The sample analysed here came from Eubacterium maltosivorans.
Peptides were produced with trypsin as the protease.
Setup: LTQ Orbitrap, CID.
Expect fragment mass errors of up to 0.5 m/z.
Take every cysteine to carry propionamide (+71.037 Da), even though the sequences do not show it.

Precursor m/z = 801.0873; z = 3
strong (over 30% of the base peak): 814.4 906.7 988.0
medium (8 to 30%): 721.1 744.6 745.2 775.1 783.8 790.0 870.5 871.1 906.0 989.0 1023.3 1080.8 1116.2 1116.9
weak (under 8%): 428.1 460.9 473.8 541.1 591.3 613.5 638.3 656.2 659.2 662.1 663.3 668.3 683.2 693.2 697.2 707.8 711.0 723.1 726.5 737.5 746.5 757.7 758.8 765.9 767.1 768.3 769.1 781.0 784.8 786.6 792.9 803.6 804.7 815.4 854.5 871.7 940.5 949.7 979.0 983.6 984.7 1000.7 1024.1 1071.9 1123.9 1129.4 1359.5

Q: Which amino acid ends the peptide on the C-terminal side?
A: K, lysine.

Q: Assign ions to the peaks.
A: 814.4 (y14++); 870.5 (y15++); 906.0 (y16++); 988.0 (y17++); 1023.3 (y18++); 1080.8 (y19++); 721.1 (y19+++); 1116.2 (y20++); 744.6 (y20+++); 428.1 (b5+); 591.3 (b6+); 854.5 (b9-H2O+)

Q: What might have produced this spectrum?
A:
1) GIADAYAIPHISTGDLFRENLK (0.99)